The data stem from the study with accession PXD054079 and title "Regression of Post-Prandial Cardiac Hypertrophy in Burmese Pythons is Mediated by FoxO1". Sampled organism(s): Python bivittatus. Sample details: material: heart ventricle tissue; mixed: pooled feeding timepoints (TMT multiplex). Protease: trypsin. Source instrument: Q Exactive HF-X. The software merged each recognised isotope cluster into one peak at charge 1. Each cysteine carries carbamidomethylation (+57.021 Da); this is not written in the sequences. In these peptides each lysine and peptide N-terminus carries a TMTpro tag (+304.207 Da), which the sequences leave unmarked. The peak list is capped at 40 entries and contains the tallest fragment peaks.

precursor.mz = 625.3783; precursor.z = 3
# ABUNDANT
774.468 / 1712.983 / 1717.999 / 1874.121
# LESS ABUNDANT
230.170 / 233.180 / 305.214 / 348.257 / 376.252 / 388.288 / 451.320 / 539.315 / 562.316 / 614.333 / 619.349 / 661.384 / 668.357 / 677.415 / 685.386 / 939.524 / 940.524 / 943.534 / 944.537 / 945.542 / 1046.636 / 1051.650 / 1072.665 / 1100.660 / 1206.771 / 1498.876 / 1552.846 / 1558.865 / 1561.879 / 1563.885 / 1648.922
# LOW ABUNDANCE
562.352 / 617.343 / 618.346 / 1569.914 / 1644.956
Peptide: AYEKPPEK, firm, 99%
Modifications: only the fixed ones | Calculated mass: 1873.1131 Da | Error: -0.0 ppm | Intensity explained: 46% | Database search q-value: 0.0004 | Organism: Python bivittatus | Neutral mass: 1873.113 Da | Order not shown by the fragments: P6-E7
Ion assignments: [(305.21, "tag ion"), (348.26, "a(1)"), (376.25, "b(1)"), (451.32, "y(1)"), (539.32, "b(2)"), (562.35, "y(2)-18"), (668.36, "b(3)"), (677.42, "y(3)"), (774.47, "y(4)"), (1072.67, "a(4)"), (1100.66, "b(4)"), (1206.77, "y(5)"), (1498.88, "y(7)"), (1874.12, "precursor")]